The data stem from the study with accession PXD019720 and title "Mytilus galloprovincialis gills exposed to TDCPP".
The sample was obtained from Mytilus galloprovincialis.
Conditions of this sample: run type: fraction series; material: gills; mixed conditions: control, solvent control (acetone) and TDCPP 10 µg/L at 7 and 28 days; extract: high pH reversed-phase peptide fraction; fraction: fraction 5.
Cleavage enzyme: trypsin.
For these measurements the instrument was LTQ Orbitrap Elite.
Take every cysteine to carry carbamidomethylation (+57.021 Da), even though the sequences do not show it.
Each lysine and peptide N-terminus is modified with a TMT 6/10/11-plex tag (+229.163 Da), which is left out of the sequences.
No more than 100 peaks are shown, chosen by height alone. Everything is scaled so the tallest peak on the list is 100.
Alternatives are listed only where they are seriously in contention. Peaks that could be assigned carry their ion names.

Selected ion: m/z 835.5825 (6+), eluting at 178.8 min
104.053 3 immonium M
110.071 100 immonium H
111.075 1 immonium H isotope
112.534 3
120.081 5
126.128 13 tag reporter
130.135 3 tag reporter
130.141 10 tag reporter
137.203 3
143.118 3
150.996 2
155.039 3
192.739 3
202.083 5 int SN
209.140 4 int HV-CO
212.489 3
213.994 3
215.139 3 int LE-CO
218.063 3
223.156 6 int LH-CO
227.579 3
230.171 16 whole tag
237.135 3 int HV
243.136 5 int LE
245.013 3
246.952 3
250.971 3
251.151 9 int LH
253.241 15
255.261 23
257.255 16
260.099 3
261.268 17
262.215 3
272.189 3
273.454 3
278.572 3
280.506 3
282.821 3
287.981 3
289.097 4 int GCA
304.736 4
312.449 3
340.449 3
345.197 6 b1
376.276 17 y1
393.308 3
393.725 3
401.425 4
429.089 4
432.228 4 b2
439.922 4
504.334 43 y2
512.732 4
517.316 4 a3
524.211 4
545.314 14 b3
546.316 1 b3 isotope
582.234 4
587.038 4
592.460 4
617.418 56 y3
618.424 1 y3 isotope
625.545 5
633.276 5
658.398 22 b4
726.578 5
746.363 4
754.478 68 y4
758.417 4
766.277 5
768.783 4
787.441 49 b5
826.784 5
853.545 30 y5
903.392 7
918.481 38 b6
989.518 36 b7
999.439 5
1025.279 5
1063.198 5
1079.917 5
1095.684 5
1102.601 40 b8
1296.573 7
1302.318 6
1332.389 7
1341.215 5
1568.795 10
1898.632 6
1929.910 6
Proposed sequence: DSILEMALHVNDHDEM(ox)IIHADAEHLELGCASNSEIVHLQK
Assignment confidence: very likely
Modified residues: oxidation on M16
Formula: C208[13C]8H345N57[15N]2O71S3
Calculated monoisotopic mass: 5007.4571 Da
Mass error: -1.1 ppm
Intensity explained: 67%
Backbone bonds with an ion: 13 of 39
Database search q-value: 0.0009
Neutral mass: 5007.451 Da
Residues the ladder does not order: H9-I35